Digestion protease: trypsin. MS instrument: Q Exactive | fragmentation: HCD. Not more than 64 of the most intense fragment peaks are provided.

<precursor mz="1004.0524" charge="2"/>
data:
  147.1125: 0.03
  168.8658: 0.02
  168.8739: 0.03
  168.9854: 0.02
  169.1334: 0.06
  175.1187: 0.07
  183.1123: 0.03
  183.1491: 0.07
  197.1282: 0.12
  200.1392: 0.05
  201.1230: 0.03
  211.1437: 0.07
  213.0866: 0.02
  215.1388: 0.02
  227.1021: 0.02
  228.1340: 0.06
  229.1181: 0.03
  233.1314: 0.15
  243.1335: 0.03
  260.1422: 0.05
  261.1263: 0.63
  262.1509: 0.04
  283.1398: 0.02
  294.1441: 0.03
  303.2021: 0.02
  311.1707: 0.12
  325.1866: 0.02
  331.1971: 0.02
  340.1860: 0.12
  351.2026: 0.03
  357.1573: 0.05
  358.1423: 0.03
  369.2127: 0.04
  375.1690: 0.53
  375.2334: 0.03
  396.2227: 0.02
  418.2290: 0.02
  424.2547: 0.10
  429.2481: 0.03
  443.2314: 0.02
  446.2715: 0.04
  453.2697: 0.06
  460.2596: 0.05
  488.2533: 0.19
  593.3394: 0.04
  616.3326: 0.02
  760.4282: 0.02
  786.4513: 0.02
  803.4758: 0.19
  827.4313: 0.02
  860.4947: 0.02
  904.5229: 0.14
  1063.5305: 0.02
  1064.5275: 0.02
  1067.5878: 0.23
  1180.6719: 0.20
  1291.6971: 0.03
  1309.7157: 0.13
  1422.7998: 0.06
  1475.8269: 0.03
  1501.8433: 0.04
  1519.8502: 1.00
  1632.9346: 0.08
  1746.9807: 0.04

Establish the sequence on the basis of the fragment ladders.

The neutral mass calculated from the precursor m/z 1004.0524 and charge 2+ is 2006.090 Da.

With water plus a proton (19.018) as the starting point, the y ladder from the C-terminus reads:
y1 175.1187: +156.1009 = R
y2 262.1509: +87.0322 = S
y3 375.2334: +113.0825 = L/I
y4 446.2715: +71.0381 = A
y5 593.3394: +147.0679 = F
y7 803.4758: +210.1364 = possibly L/I + P (order not shown)
y8 904.5229: +101.0471 = T
y9 1067.5878: +163.0649 = Y
y10 1180.6719: +113.0841 = L/I
y11 1309.7157: +129.0438 = E
y12 1422.7998: +113.0841 = L/I
y13 1519.8502: +97.0504 = P
y14 1632.9346: +113.0844 = L/I
y15 1746.9807: +114.0461 = N
The whole peptide (MH+) lies 260.12 above the last y ion, matching possibly L/I + M(+15.99), or P + Y (order not shown)

b series, read from the N-terminus, starting from a proton (1.007):
b2 261.1263: +260.1190 = possibly L/I + M(+15.99), or P + Y (order not shown)
b3 375.1690: +114.0427 = N
b4 488.2533: +113.0843 = L/I
b ion 827.4313: +339.1780 = an unread stretch

So far the sequence reads {260.1190}NLPLELYT{210.1364}FALSR, with masses in place of the unread parts. Any L could be I.

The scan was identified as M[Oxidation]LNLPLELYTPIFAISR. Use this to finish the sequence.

Gap 260.1190 -> M[Oxidation]L (260.119)
Gap 210.1364 -> PI (210.137)
The peptide's calculated mass is 2006.091 Da.

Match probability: 0.99
Ions assigned: 175.1187 y1+ | 183.1123 internal-IS-H2O | 183.1491 internal-LP-CO | 197.1282 b2-CH4SO+ | 200.1392 internal-LN-CO | 201.1230 internal-IS | 211.1437 internal-LP | 215.1388 internal-LE-CO | 228.1340 internal-LN | 233.1314 a2+ | 243.1335 internal-LE | 261.1263 b2+ | 262.1509 y2+ | 311.1707 b3-CH4SO+ | 325.1866 internal-NLP | 340.1860 internal-PLE | 357.1573 b3-H2O+ | 358.1423 b3-NH3+ | 375.1690 b3+ | 375.2334 y3+ | 424.2547 b4-CH4SO+ | 429.2481 y4-NH3+ | 446.2715 y4+ | 453.2697 internal-LPLE | 460.2596 a4+ | 488.2533 b4+ | 593.3394 y5+ | 616.3326 internal-PLELY | 760.4282 y13++ | 786.4513 y7-NH3+ | 803.4758 y7+ | 827.4313 b7+ | 904.5229 y8+ | 1067.5878 y9+ | 1180.6719 y10+ | 1291.6971 y11-H2O+ | 1309.7157 y11+ | 1422.7998 y12+ | 1501.8433 y13-H2O+ | 1519.8502 y13+ | 1632.9346 y14+ | 1746.9807 y15+